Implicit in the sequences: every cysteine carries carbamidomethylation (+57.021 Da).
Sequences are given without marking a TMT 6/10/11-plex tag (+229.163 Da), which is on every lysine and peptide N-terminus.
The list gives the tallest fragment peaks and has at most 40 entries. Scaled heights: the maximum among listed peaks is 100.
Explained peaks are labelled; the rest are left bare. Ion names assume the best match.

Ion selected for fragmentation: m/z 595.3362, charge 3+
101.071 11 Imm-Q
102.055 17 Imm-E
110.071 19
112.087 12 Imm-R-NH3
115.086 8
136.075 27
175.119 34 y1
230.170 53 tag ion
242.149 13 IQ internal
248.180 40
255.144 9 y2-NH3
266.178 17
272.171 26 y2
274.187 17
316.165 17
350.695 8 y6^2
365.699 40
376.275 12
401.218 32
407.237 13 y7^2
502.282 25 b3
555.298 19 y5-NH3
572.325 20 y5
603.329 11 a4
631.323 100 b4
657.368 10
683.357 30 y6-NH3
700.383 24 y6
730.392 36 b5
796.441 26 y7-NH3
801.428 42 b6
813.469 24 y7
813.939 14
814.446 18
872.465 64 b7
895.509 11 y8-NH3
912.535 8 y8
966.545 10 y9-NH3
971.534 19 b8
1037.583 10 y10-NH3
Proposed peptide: SGQEVAAVIQSGRPR
Match confidence: 99%
Competing matches: none close
Formula: C72[13C]4H131N24[15N]O24 | Calculated mass: 1782.9903 Da | Mass error: -2.0 ppm | Intensity explained: 71% | Bond coverage: 10 of 14 | Organism: Mus musculus | Measured neutral mass: 1782.987 Da | Residues whose order the peaks leave open: S1-Q3, S11-R13

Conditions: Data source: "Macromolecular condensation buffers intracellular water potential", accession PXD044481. This sample is of Mus musculus origin. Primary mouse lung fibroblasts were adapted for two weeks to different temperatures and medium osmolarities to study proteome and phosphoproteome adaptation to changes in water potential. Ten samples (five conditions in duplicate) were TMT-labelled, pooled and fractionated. Sample conditions: material: primary lung fibroblasts; tmt channels: control, hypoosmotic, hyperosmotic, low temperature, high temperature (duplicates) mixed in one run. Protein cleavage by trypsin. The instrument in this experiment was Q Exactive; ions were fragmented by HCD.